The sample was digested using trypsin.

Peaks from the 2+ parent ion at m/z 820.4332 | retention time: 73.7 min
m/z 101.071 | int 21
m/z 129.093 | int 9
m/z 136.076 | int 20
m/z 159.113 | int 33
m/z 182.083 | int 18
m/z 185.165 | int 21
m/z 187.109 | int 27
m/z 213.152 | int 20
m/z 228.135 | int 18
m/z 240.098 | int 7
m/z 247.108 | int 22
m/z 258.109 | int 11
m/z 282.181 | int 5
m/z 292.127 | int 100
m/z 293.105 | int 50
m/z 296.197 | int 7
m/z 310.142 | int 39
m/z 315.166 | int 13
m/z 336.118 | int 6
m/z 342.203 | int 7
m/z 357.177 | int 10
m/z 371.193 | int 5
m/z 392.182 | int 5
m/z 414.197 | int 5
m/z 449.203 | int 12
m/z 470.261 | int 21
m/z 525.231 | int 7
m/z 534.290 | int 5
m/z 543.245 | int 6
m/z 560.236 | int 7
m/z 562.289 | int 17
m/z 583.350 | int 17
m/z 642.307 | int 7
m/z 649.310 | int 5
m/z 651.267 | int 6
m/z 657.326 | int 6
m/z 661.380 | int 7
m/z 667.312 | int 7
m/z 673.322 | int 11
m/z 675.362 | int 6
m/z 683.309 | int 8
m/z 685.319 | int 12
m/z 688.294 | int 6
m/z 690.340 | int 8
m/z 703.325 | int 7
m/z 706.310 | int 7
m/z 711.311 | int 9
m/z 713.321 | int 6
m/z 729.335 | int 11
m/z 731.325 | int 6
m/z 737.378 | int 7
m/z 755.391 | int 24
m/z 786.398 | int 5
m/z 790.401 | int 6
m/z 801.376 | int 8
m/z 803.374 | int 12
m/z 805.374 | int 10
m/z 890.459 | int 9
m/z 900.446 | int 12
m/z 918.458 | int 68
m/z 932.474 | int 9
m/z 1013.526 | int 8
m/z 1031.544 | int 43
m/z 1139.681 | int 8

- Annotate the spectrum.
  182.083 y1 +Y
310.142 y2 +Q
342.203 b3 +IVE
470.261 b4 +Q
583.350 b5 +L
755.391 b7 +GD
918.458 b8 +Y
1031.544 b9 +L
292.127 y2-H2O
392.182 y3-NH3
737.378 b7-H2O
900.446 b8-H2O
1013.526 b9-H2O
185.165 a2
890.459 a8
315.166 internal SVQ
336.118 internal GDY
357.177 internal VEQ
371.193 internal EQL
414.197 internal QLGD
449.203 internal LGDY
101.071 imm(Q)
136.076 imm(Y)

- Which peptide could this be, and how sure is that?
  IVEQLGDYLISVQY, probability 99%

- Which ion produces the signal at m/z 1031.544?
  m/z 1031.544: b9, the first 9 residues (IVEQLGDYL), charge 1+.

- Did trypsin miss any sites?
  No site was missed.

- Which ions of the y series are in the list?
  y1 and y2.